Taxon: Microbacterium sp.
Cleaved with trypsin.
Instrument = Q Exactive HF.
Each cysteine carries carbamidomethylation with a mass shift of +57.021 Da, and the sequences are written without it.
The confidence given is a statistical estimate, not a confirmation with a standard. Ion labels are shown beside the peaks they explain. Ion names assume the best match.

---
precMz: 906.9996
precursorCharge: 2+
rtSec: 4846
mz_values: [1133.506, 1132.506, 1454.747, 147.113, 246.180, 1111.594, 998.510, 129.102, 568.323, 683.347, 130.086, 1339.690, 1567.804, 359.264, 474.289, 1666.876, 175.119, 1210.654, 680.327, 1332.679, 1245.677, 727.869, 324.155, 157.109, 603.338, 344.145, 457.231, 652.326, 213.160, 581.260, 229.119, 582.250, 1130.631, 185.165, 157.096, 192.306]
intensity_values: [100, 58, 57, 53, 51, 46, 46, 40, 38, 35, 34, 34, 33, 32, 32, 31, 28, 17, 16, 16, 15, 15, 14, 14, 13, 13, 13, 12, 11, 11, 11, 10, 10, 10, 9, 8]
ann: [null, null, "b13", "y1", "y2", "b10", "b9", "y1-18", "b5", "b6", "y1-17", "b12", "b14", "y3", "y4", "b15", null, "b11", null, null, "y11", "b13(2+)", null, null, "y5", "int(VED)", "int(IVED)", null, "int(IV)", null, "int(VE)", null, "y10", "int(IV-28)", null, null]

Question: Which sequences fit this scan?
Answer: RKPADDMAIIVEDLVK, probability 0.99